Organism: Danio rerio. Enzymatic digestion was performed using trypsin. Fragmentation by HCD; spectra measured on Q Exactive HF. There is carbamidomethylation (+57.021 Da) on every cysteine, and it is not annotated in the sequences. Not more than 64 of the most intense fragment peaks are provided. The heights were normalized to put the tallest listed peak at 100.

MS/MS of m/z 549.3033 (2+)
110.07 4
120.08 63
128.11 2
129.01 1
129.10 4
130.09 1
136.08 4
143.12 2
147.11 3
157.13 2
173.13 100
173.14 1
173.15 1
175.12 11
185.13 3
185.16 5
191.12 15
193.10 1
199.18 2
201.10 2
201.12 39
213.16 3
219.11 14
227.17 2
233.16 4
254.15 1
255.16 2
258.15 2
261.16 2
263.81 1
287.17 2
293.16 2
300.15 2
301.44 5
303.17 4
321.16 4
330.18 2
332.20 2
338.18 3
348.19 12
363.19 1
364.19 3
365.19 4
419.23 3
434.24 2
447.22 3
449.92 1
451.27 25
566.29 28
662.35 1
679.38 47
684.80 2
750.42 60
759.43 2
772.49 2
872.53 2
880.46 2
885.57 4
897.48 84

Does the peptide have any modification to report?
Modifications to report: none.

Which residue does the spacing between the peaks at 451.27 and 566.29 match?
Observed difference: 115.02. Matching residue: aspartate (D). Residue mass: 115.03.

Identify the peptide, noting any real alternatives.
SLFALDLYR
Confidence: 0.99
Competing matches: none found

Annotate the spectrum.
175.12 y1 | 338.18 y2 | 451.27 y3 | 566.29 y4 | 679.38 y5 | 750.42 y6 | 897.48 y7 | 201.12 b2 | 348.19 b3 | 419.23 b4 | 321.16 y2-NH3 | 434.24 y3-NH3 | 662.35 y5-NH3 | 880.46 y7-NH3 | 330.18 b3-H2O | 173.13 a2 | 157.13 internal AL-CO | 185.13 internal AL | 191.12 internal FA-CO | 219.11 internal FA | 233.16 internal LF-CO | 261.16 internal LF | 300.15 internal ALD | 332.20 internal LFA | 447.22 internal FALD | 120.08 imm F | 136.08 imm Y

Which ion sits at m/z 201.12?
That's b2 at m/z 201.12, in other words the first 2 residues (SL), charge 1+.

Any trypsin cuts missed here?
None present.

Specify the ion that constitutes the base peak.
m/z 173.13 = a2; the first 2 residues (SL), charge 1+, minus CO.

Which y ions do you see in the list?
y1, y2, y3, y4, y5, y6 and y7.